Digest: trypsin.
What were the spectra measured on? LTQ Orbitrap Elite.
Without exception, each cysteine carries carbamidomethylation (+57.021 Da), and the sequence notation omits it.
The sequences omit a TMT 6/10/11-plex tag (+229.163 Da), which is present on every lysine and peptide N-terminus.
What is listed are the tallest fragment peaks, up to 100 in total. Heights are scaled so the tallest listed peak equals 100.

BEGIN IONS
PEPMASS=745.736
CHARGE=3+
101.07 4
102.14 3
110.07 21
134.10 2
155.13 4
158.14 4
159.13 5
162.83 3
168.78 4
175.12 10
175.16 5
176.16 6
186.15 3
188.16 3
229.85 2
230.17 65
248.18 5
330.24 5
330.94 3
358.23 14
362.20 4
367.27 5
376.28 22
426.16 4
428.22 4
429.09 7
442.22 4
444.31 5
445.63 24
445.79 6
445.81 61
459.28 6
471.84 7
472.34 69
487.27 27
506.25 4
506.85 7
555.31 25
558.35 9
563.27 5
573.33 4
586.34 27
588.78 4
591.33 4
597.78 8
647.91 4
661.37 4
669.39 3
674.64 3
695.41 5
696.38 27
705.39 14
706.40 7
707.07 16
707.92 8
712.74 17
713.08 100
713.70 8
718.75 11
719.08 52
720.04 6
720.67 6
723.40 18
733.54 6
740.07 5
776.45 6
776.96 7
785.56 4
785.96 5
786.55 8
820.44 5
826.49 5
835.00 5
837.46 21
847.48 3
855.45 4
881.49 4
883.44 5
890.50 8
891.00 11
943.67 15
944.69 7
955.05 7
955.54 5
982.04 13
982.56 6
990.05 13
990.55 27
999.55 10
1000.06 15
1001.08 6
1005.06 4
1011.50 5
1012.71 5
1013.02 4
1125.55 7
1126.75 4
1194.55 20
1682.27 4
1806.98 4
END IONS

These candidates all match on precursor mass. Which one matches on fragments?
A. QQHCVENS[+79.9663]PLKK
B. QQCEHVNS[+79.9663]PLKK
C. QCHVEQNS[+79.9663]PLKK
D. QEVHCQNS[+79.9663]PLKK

The peptide is QEVHCQNS[+79.9663]PLKK (D).

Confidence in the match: 99%
Peak identities:
101.07 → imm Q
110.07 → imm H
230.17 → intact tag
330.24 → a(1)
358.23 → b(1)
362.20 → b(4)++
367.27 → y(2)++
376.28 → y(1)
426.16 → int HCQ
442.22 → b(5)++
459.28 → a(2)
472.34 → y(4)++
487.27 → b(2)
506.25 → b(6)++
506.85 → y(5)-H3PO4++
558.35 → a(3)
563.27 → b(7)++
586.34 → b(3)
597.78 → b(8)-H3PO4++
695.41 → a(4)
705.39 → b(4)-H2O
707.92 → y(8)-H3PO4++
713.08 → p-H3PO4+++
723.40 → b(4)
733.54 → y(2)
740.07 → p-NH3+++
776.45 → y(9)-H3PO4++
776.96 → y(9)-H3PO4++ iso1
881.49 → b(11)-H3PO4++
883.44 → b(5)
890.50 → y(11)-H3PO4++
891.00 → y(11)-H3PO4++ iso1
943.67 → y(4)
1011.50 → b(6)
1012.71 → y(5)-H3PO4
1125.55 → b(7)
1126.75 → y(6)-H3PO4
1194.55 → b(8)-H3PO4